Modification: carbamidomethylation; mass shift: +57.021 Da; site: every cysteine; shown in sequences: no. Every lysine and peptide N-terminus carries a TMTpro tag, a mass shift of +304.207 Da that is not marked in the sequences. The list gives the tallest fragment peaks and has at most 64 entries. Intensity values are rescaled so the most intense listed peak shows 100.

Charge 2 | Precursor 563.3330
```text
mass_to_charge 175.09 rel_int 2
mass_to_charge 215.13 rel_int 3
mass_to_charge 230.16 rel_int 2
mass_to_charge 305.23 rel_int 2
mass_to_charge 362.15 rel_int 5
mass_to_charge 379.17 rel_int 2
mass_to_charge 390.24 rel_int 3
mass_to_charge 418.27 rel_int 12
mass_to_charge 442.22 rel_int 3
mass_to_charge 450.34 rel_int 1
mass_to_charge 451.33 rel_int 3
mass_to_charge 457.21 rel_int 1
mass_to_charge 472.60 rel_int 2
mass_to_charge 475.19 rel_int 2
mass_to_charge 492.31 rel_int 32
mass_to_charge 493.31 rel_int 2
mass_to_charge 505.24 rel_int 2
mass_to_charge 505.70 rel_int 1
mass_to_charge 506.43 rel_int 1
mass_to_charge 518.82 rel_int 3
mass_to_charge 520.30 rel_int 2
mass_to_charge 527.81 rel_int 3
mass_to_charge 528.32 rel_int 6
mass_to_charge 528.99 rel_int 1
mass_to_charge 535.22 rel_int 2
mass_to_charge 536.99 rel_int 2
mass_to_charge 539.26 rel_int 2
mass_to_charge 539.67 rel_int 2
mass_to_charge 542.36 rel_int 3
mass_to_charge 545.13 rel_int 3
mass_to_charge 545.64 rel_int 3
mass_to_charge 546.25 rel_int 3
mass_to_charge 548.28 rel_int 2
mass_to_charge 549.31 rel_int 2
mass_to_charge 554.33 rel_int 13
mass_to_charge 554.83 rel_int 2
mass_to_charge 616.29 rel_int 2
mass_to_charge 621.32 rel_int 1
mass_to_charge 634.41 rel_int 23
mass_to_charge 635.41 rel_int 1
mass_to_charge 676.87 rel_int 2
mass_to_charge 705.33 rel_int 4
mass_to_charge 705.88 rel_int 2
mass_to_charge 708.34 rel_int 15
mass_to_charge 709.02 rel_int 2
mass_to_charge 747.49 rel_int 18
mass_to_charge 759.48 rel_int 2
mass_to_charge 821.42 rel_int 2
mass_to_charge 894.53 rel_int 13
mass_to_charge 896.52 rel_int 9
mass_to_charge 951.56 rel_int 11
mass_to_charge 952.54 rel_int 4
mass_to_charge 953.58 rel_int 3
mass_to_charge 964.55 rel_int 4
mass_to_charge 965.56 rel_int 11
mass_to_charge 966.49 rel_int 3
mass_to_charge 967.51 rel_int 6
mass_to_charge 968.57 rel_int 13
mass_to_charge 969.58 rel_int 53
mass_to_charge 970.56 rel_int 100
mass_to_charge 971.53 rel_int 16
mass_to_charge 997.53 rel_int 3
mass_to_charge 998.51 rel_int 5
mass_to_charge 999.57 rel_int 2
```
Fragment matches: 175.09 -> y1 +R | 379.17 -> y3 +FG | 492.31 -> y4 +L | 708.34 -> y6 +SE | 418.27 -> b1 +I | 634.41 -> b3 +SE | 747.49 -> b4 +L | 894.53 -> b5 +F | 951.56 -> b6 +G | 215.13 -> y2-17 | 362.15 -> y3-17 | 616.29 -> b3-18 | 390.24 -> a1 | 554.33 -> precursor-18^2 | 493.31 -> y4 iso1 | 635.41 -> b3 iso1 | 952.54 -> b6 iso1
Plausible peptides:
#1 ISELFGR (confident, 99%)
Formula: C45[13C]7H85N11[15N]2O14
Monoisotopic mass: 1124.6514 Da
Error: -0.0 ppm
Bond coverage: 5 of 6
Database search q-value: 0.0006
Protein: Ectoine hydroxylase (KY5_1780, A0A291Q5I6)
Residues: 104-110
Measured neutral mass: 1124.651 Da
Stretches of unproven order: S2-E3

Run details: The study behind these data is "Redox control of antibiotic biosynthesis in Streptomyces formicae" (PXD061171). The biological material was derived from Streptomyces formicae. Proteins were cut into peptides with trypsin. Instrument: Orbitrap Eclipse (fragmentation by CID). Fragment masses are of low resolution, good to about 0.5 m/z.